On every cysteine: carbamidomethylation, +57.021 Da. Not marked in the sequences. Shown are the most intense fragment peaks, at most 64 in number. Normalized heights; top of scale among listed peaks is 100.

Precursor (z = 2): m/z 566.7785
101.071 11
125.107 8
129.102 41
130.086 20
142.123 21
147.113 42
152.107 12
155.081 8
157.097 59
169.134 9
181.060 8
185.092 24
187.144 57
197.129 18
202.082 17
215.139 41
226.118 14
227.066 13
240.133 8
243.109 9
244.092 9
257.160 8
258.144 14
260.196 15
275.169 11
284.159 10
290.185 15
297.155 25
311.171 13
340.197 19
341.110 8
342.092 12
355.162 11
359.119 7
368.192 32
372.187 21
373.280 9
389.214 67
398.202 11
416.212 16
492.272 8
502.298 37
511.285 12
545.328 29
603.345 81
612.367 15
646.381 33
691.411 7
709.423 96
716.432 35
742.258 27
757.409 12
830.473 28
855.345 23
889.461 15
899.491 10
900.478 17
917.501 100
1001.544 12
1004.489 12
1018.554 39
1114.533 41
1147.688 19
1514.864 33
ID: QDDQTGDLIK
Chance of being right: 99%
Mods: none; Molecular formula: C46H77N13O20; Precursor mass error: +1.5 ppm; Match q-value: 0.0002; Observed mass: 1131.542 Da; Order taken from the database: G6-D7
Peak identities: {"147.11": "y(1)", "129.10": "y(1)-H2O", "646.38": "y(6)", "545.33": "y(5)", "742.26": "b(7)-H2O", "855.35": "b(8)-H2O", "130.09": "y(1)-NH3", "889.46": "y(8)", "260.20": "y(2)", "227.07": "b(2)-NH3", "1004.49": "y(9)", "342.09": "b(3)-NH3", "757.41": "y(7)-NH3", "101.07": "a(1)", "373.28": "y(3)", "244.09": "b(2)", "341.11": "b(3)-H2O", "359.12": "b(3)"}

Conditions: Sample conditions: material: cells. The proteins had been digested by trypsin. Instrument = Orbitrap Fusion Lumos.